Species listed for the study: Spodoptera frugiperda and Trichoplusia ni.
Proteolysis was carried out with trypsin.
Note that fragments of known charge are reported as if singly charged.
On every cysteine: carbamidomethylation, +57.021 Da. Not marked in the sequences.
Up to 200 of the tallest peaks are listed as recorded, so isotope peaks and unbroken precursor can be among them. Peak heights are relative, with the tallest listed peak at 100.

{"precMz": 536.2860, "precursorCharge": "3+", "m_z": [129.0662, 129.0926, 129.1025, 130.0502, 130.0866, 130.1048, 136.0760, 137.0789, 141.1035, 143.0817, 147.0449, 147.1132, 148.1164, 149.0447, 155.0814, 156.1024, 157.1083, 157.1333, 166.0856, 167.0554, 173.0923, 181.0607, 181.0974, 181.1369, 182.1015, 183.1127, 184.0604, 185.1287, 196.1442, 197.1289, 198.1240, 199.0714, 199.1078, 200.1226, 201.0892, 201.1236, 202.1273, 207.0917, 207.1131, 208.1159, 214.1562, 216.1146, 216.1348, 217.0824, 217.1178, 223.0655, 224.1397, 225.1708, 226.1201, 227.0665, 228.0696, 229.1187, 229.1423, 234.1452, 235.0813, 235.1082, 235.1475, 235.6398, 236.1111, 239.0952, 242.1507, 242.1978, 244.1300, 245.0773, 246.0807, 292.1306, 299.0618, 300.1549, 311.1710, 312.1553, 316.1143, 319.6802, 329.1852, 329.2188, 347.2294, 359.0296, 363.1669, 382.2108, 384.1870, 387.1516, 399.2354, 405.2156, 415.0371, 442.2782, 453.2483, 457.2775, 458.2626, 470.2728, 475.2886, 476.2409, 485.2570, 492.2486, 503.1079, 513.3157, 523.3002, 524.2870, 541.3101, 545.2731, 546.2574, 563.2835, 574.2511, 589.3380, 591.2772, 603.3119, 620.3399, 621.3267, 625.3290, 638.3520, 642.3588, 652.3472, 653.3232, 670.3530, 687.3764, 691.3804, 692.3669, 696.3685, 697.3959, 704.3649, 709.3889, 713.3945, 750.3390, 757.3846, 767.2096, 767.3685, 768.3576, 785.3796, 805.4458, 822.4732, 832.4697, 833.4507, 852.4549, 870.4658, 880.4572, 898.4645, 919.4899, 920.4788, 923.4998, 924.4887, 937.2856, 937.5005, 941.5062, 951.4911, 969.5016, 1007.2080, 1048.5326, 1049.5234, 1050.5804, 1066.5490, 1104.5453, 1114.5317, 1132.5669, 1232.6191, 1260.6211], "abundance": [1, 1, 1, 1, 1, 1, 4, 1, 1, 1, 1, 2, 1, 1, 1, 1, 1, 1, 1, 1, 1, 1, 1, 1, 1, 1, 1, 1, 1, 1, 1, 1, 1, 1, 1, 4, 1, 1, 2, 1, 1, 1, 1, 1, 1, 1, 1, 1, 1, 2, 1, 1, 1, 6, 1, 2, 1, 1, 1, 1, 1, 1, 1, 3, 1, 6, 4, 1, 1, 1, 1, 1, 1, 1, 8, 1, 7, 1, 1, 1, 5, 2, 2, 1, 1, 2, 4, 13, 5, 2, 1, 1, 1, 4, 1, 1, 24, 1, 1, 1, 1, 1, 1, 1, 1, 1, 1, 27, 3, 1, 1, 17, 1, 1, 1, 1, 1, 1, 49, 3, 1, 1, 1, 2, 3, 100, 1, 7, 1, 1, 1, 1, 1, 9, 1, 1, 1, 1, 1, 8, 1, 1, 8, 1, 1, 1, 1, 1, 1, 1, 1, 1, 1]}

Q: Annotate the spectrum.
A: 147.1132 y1 +K | 234.1452 y2 +S | 347.2294 y3 +L | 475.2886 y4 +Q | 638.3520 y5 +Y | 319.6802 y5^2 | 709.3889 y6 +A | 822.4732 y7 +I | 937.5005 y8 +D | 1066.5490 y9 +E | 399.2354 b3 +RIE | 200.1226 b3^2 | 470.2728 b4 +A | 235.6398 b4^2 | 541.3101 b5 +A | 670.3530 b6 +E | 785.3796 b7 +D | 898.4645 b8 +I | 969.5016 b9 +A | 485.2570 b9^2 | 1132.5669 b10 +Y | 1260.6211 b11 +Q | 129.1025 y1-H2O | 130.0866 y1-NH3 | 216.1348 y2-H2O | 329.2188 y3-H2O | 457.2775 y4-H2O | 458.2626 y4-NH3 | 229.1423 y4-H2O^2 | 620.3399 y5-H2O | 621.3267 y5-NH3 | 691.3804 y6-H2O | 692.3669 y6-NH3 | 805.4458 y7-NH3 | 919.4899 y8-H2O | 920.4788 y8-NH3 | 1048.5326 y9-H2O | 382.2108 b3-NH3 | 453.2483 b4-NH3 | 523.3002 b5-H2O | 524.2870 b5-NH3 | 652.3472 b6-H2O | 653.3232 b6-NH3 | 767.3685 b7-H2O | 768.3576 b7-NH3 | 384.1870 b7-H2O^2 | 880.4572 b8-H2O | 951.4911 b9-H2O | 242.1978 a2 | 442.2782 a4 | 513.3157 a5 | 642.3588 a6 | 757.3846 a7 | 870.4658 a8 | 941.5062 a9 | 143.0817 int. AA | 157.1333 int. IA-CO | 173.0923 int. EA-CO | 183.1127 int. LS-H2O | 185.1287 int. IA | 201.0892 int. EA | 201.1236 int. LS | 207.1131 int. AY-CO | 214.1562 int. QL-CO | 217.0824 int. ED-CO | 227.0665 int. ED-H2O | 229.1187 int. DI | 235.1082 int. AY | 242.1507 int. QL | 245.0773 int. ED | 292.1306 int. YQ | 300.1549 int. DIA | 311.1710 int. QLS-H2O | 316.1143 int. AED | 329.1852 int. QLS | 363.1669 int. AYQ | 387.1516 int. AAED | 405.2156 int. YQL | 492.2486 int. YQLS | 136.0760 Y immonium | 130.1048 y1-H2O+i | 137.0789 Y immonium+i | 148.1164 y1+i | 202.1273 int. LS+i | 208.1159 int. AY-CO+i | 228.0696 int. ED-H2O+i | 235.1475 y2+i | 236.1111 int. AY+i | 246.0807 int. ED+i

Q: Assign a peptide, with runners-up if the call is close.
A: RIEAAEDIAYQLSK
Certainty: 0.99